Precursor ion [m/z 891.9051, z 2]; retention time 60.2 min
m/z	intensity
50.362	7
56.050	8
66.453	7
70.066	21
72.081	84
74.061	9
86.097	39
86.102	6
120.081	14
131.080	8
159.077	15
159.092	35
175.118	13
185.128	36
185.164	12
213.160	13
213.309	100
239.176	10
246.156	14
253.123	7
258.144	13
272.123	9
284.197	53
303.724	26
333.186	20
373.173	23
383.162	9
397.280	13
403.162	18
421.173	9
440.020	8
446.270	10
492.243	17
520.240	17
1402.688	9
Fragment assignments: 70.066 immonium P | 72.081 immonium V | 74.061 a1 | 120.081 immonium F | 131.080 a2 | 159.077 b2 | 159.092 immonium W | 175.118 y1 | 246.156 y2 | 258.144 b3 | 272.123 GVD internal | 373.173 b4 | 492.243 a5 | 520.240 b5
Best candidate: TGVDFWPEM[+15.9949]TVEEAR, 90%
Formula: C78H115N19O27S | Monoisotopic mass: 1781.7931 Da | Mass error: +1.5 ppm | Cleavages seen: 6 of 14 | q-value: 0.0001 | From protein: Lysine--tRNA ligase (lysS, A0ABN9YSJ0) | Residues: 329-343 | Species: Fructobacillus tropaeoli | Neutral mass: 1781.796 Da | Residues the ladder does not order: T1-G2, W6-E13
Likely co-fragmented peptide: ALVIVDEGNQNALLSAR [z=2] - 185.128 b2 | 284.197 b3 | 333.186 y3 | 397.280 b4 | 446.270 y4

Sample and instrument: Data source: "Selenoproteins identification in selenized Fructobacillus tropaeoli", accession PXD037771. Species sampled: Fructobacillus tropaeoli. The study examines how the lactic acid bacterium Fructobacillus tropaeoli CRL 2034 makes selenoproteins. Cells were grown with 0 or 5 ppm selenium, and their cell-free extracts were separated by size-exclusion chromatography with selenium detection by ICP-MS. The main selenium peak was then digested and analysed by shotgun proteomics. Enzyme: trypsin. The fragmentation method was HCD, and the measurements were made on Q Exactive HF.